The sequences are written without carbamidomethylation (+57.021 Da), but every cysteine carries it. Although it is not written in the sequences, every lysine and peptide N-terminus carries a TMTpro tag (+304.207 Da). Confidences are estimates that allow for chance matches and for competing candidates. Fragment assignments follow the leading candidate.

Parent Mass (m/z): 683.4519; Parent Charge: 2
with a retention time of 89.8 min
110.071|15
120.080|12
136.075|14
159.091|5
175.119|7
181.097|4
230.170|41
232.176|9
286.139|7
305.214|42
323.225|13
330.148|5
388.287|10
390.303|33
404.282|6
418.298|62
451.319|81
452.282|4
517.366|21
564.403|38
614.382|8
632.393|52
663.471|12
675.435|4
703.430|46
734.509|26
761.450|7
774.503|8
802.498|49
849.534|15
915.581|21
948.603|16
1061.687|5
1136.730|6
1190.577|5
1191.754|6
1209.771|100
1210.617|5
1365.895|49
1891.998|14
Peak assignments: 286.139: int(VDA); 305.214: tag ion; 390.303: a1; 418.298: b1; 451.319: y1; 517.366: b2; 564.403: y2; 614.382: b3-H2O; 632.393: b3; 663.471: y3; 675.435: a4; 703.430: b4; 734.509: y4; 774.503: a5; 802.498: b5; 849.534: y5; 915.581: b6; 948.603: y6; 1365.895: p
Best candidate: IVDAVIK 0.99
Mods: only the fixed ones
Formula: C51[13C]14H114N10[15N]4O16
Share of listed intensity explained: 67%
Bond coverage: 6 of 6
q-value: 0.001
Protein: SWI/SNF-related matrix-associated actin-dependent regulator of chromatin subfamily A member 4 (Smarca4, Q3TKT4)
Residues: 1432-1438
Species: Mus musculus
Residues the ladder does not order: none

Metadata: The sample originates from Mus musculus. Sample conditions: material: chondrocytes; extract: total protein (unenriched); fraction: 01. Enzyme: trypsin. Recorded on Orbitrap Fusion Lumos.